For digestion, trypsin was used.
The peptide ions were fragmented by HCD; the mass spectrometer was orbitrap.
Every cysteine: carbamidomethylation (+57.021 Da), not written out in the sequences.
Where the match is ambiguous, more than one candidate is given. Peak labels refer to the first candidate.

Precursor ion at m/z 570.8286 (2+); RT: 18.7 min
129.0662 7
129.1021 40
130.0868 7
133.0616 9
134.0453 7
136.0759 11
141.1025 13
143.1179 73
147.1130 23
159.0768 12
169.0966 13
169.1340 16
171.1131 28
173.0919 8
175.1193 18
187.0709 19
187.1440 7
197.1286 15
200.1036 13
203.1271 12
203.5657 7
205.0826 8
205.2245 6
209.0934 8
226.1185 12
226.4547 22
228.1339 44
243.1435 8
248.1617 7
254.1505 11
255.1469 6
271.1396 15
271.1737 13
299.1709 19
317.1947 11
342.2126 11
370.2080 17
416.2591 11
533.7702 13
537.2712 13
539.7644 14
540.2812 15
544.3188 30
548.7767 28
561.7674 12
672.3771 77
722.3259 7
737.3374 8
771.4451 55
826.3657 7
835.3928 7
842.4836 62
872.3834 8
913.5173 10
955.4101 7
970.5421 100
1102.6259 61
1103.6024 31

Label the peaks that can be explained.
175.1193 is y1 +R, 317.1947 is y3 +AA, 416.2591 is y4 +V, 544.3188 is y5 +Q, 672.3771 is y6 +Q, 771.4451 is y7 +V, 842.4836 is y8 +A, 913.5173 is y9 +A, 970.5421 is y10 +G, 171.1131 is b2 +AV, 228.1339 is b3 +G, 299.1709 is b4 +A, 370.2080 is b5 +A, 143.1179 is a2, 271.1737 is a4, 342.2126 is a5, 129.0662 is internal GA, 200.1036 is internal GAA

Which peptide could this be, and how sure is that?
AVGAAVQQVAAR
Conf.: almost certain, 99%

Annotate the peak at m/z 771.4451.
The peak at m/z 771.4451 comes from y7, that is, the last 7 residues (VQQVAAR), charge 1+.

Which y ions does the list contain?
y1, y3, y4, y5, y6, y7, y8, y9 and y10.

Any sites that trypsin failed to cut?
No missed sites.

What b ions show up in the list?
b2, b3, b4 and b5.